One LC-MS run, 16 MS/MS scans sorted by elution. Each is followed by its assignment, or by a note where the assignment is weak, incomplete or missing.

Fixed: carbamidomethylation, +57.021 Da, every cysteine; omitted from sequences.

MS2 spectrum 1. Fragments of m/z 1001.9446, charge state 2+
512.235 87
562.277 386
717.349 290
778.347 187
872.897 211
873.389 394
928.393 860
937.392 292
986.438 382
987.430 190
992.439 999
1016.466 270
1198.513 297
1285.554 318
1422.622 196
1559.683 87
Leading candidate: AADGKHHSPDHAHEYSDK selected as M+1 - 99%
Modifications: none; Theoretical neutral mass: 2000.8725 Da; Neutral mass: 2001.875 Da (M+1 peak)
Annotation: {"512.235": "y4", "562.277": "b6-18", "717.349": "b7", "778.347": "y6", "872.897": "y15^2", "928.393": "b17^2", "986.438": "y8", "992.439": "p-18^2", "1016.466": "b10", "1198.513": "y10", "1285.554": "y11", "1422.622": "y12", "1559.683": "y13"}

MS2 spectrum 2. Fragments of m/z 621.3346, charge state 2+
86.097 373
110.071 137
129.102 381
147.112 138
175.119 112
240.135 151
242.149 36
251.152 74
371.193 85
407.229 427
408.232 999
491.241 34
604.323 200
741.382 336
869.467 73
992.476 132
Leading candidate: AGIEKHIQGMR selected as M+2 - 99%
Modifications: none; Theoretical neutral mass: 1238.6554 Da; Neutral mass: 1240.655 Da (M+2 peak)
Annotation: {"86.097": "immonium L/I", "110.071": "immonium H", "175.119": "y1", "242.149": "b3", "371.193": "b4", "491.241": "y4", "604.323": "y5", "741.382": "y6", "869.467": "y7"}

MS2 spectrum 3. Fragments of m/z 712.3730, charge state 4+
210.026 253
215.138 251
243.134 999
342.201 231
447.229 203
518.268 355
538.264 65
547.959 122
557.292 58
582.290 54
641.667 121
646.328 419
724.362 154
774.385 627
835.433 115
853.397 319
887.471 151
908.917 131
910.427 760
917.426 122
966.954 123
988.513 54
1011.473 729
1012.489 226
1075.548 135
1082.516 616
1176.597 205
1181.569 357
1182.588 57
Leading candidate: REDRPTSSKPSAPFITSTLQQAASNR selected as M+1 - 90%
Modifications: none; Theoretical neutral mass: 2844.4478 Da; Neutral mass: 2845.463 Da (M+1 peak)
Annotation: {"447.229": "y4", "518.268": "y5", "557.292": "b15^3", "646.328": "y6", "774.385": "y7", "835.433": "b15^2", "887.471": "y8", "988.513": "y9", "1075.548": "y10", "1176.597": "y11"}

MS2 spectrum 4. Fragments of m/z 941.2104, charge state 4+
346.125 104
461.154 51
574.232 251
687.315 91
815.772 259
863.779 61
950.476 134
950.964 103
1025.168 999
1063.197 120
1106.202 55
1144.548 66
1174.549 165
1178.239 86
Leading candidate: LDTDEIPSDADLRPGAACKPVQHVAAGSNDAVAGWR selected as M+2 - 60%
Neutral mass: 3760.812 Da (M+2 peak)
Annotation: {"346.125": "int(TDE)", "461.154": "int(DTDE)", "574.232": "b5", "687.315": "b6", "1025.168": "y30^3", "1174.549": "y12"}

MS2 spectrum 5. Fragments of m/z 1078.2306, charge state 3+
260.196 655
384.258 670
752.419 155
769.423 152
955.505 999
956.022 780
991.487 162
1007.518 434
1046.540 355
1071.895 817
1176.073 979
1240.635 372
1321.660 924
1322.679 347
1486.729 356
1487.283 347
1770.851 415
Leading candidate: PIINSQVKPFNATAYHKGEFVQVSEADLK selected as M+2 - 55%
Neutral mass: 3231.670 Da (M+2 peak)
Annotation: {"260.196": "y2", "752.419": "b7", "955.505": "b17^2", "1071.895": "p-17^3", "1176.073": "y21^2", "1321.660": "y12"}

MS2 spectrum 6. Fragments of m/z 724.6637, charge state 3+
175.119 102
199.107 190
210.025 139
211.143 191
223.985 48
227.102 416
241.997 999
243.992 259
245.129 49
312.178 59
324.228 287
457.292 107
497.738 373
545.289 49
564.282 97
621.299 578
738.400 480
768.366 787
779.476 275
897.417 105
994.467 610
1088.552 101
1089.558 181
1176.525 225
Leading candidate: IPIIADDYCDPEFGTGCVK selected as M+2 - 90%
Modifications: only the fixed ones; Theoretical neutral mass: 2168.9758 Da; Neutral mass: 2170.969 Da (M+2 peak)
Annotation: {"199.107": "int(PE-28)", "211.143": "b2", "227.102": "int(PE)", "324.228": "b3", "497.738": "y9^2", "564.282": "y5", "621.299": "y6", "738.400": "b7", "768.366": "y7", "897.417": "y8", "994.467": "y9", "1176.525": "b10"}

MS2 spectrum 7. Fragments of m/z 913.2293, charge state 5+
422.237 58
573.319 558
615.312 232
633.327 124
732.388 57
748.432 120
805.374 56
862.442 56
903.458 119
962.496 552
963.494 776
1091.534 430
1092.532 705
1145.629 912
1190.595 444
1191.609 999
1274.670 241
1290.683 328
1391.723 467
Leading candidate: YNLEAVDPHGQPFNPEHHQAMAMQENAEVEPNSVLNVFQK selected as M+3 - 35%; or YNLEVVDPHGEPFNPEHHQAMAMQESAEVEPNSVLNVFQK selected as M+1 - 10%
Neutral mass: 4561.110 Da (M+3 peak)
Annotation (best match): {"422.237": "y3", "573.319": "y10^2", "748.432": "y6", "805.374": "b7", "1145.629": "y10", "1274.670": "y11"}

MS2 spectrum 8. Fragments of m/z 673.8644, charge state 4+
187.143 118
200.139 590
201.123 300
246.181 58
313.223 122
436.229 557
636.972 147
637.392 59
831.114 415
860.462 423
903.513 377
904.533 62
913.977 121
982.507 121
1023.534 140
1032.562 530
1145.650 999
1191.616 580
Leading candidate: TVTLALEHGVTIGAHPAYPDLVGFGR selected as M+1 - 90%
Modifications: none; Theoretical neutral mass: 2690.4180 Da; Neutral mass: 2691.428 Da (M+1 peak)
Annotation: {"201.123": "b2", "436.229": "y4", "831.114": "y24^3", "860.462": "y8", "913.977": "y18^2", "982.507": "y19^2", "1023.534": "y9", "1191.616": "y11"}

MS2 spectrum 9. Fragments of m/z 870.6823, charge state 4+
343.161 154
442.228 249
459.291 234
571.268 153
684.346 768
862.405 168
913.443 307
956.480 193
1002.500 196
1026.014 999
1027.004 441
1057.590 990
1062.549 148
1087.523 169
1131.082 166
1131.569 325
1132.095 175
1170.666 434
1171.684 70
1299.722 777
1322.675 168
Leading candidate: VGSNTAQQVAMMPIPQAMTLSPHSGPMAALSQAR selected as M+1 - 40%; or VGSNTAQQVAMMPIPQAM[Oxidation]ALTPHAGPMASLSQAR selected as M+1 - 15%; or VGSNTAQQVAMMPIPQAMALTPHSGPMASLSQAR selected as M+1 - 5%
Neutral mass: 3478.700 Da (M+1 peak)
Annotation (best match): {"684.346": "y20^3", "956.480": "b10", "1026.014": "y20^2", "1087.523": "b11", "1131.082": "y22^2", "1322.675": "y13"}

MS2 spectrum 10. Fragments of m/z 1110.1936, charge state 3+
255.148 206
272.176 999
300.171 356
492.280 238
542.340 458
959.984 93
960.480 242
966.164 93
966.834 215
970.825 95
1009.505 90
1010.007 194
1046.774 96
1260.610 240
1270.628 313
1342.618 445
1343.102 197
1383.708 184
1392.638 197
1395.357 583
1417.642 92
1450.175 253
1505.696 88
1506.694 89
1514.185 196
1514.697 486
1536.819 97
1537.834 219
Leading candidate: WLQDTYNCEVVTFTADLGQGEEVEPARAK selected as M+2 - 85%
Modifications: only the fixed ones; Theoretical neutral mass: 3325.5561 Da; Neutral mass: 3327.559 Da (M+2 peak)
Annotation: {"272.176": "a2", "300.171": "b2", "542.340": "y5", "959.984": "y18^2", "960.480": "y18^2 iso1", "1009.505": "y19^2", "1010.007": "y19^2 iso1", "1260.610": "y23^2", "1270.628": "y12", "1383.708": "y13", "1392.638": "y25^2", "1450.175": "y26^2", "1505.696": "y27-17^2", "1514.185": "y27^2", "1514.697": "y27^2 iso1"}

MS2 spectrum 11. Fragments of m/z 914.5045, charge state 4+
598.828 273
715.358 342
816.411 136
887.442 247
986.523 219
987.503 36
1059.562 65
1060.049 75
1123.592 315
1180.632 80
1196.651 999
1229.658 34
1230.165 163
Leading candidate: LSVVSNKFINTMTQKPTVEQLVPLVATPDQDLK selected as M+1 - 55%
Neutral mass: 3653.989 Da (M+1 peak)
Annotation: {"598.828": "y11^2", "715.358": "y6", "816.411": "y7", "887.442": "y8", "986.523": "y9", "1059.562": "b19^2", "1123.592": "b20^2", "1196.651": "y11", "1229.658": "b22^2", "1230.165": "b22^2 iso1"}

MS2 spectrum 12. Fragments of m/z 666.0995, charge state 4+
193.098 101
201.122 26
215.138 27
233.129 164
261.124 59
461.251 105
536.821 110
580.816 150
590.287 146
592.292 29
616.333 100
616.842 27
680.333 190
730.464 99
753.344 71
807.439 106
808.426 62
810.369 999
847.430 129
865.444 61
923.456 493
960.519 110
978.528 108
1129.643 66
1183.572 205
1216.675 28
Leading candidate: ELVEHSIGLVTALNPYIGYENATR selected as M+2 - 85%
Modifications: none; Theoretical neutral mass: 2658.3653 Da; Neutral mass: 2660.369 Da (M+2 peak)
Annotation: {"201.122": "int(SI)", "215.138": "a2", "233.129": "int(PY-28)", "261.124": "int(PY)", "461.251": "y4", "580.816": "b11-18^2", "590.287": "y5", "592.292": "y10^2", "616.333": "b12-18^2", "753.344": "y6", "808.426": "b7", "810.369": "y7", "847.430": "b8-18", "865.444": "b8", "923.456": "y8", "960.519": "b9-18", "978.528": "b9", "1183.572": "y10"}

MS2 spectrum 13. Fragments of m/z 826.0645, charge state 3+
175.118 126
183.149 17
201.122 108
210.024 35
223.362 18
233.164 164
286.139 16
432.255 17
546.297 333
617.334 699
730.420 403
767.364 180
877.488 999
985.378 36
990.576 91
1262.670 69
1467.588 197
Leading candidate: VTGDGDYGYGIDGGGTIFLANSVAR selected as M+1 - 85%; or VTGDGDYAYGVDGGGTIFLANSVAR selected as M+1 - 5%
Modifications: none; Theoretical neutral mass: 2474.1714 Da; Neutral mass: 2475.172 Da (M+1 peak)
Annotation (best match): {"175.118": "y1", "201.122": "b2", "286.139": "int(GID)", "432.255": "y4", "546.297": "y5", "617.334": "y6", "730.420": "y7", "877.488": "y8", "985.378": "b10", "990.576": "y9", "1262.670": "y13", "1467.588": "b16-18"}

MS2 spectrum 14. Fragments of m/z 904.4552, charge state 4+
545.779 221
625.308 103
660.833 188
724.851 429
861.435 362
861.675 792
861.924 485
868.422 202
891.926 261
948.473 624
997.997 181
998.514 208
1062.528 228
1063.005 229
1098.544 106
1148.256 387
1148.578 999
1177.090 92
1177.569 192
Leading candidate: GIPVDVHKEEGVSAAEVIMTVLHAGGKFDDNSYK selected as M+2 - 60%
Neutral mass: 3613.792 Da (M+2 peak)
Annotation: {"861.435": "y32^4", "891.926": "y16^2", "948.473": "y17^2", "997.997": "y18^2", "1062.528": "y19^2", "1148.256": "y32^3", "1177.090": "y22^2"}

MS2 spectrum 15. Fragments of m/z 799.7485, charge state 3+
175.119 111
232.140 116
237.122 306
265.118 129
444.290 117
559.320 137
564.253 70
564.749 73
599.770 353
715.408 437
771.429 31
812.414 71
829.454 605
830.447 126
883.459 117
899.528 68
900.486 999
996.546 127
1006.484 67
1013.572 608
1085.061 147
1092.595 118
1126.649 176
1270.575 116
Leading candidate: TYQGYAGDSLAAALLANGVDIVGR selected as M+2 - 90%
Modifications: none; Theoretical neutral mass: 2394.2179 Da; Neutral mass: 2396.224 Da (M+2 peak)
Annotation: {"175.119": "y1", "232.140": "y2", "237.122": "a2", "265.118": "b2", "444.290": "y4", "559.320": "y5", "715.408": "y7", "829.454": "y8", "883.459": "y9-17", "900.486": "y9", "996.546": "y10-17", "1013.572": "y10", "1126.649": "y11"}

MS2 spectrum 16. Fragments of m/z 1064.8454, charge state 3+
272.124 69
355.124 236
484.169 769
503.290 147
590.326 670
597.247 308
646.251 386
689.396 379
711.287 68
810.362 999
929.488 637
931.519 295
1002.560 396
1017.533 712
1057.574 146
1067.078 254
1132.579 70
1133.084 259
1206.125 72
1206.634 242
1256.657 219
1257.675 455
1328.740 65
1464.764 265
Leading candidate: QAGDELN[Ammonia-loss]VSIEPEEAYGEYLAELVSTLNR - 20%; or Q[Ammonia-loss]AGDELNVSIEPEEAYGEYLAELVSTLNR - 15%
Neutral mass: 3191.514 Da
Annotation (best match): {"355.124": "b4-17", "484.169": "b5-17", "503.290": "y4", "590.326": "y5", "597.247": "b6-17", "689.396": "y6", "711.287": "b7", "810.362": "b8", "931.519": "y8", "1002.560": "y9", "1464.764": "y13"}

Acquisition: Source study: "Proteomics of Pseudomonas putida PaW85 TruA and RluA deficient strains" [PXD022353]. The biological source of the sample is Pseudomonas putida KT2440. Experimental condition: strain: PaW85 (KT2440 isogenic); material: whole cells; genotype: truA deletion; medium: M9 glucose + casamino acids; time: mid-log phase. Digestion was done with trypsin. The measurements were made on LTQ Orbitrap XL.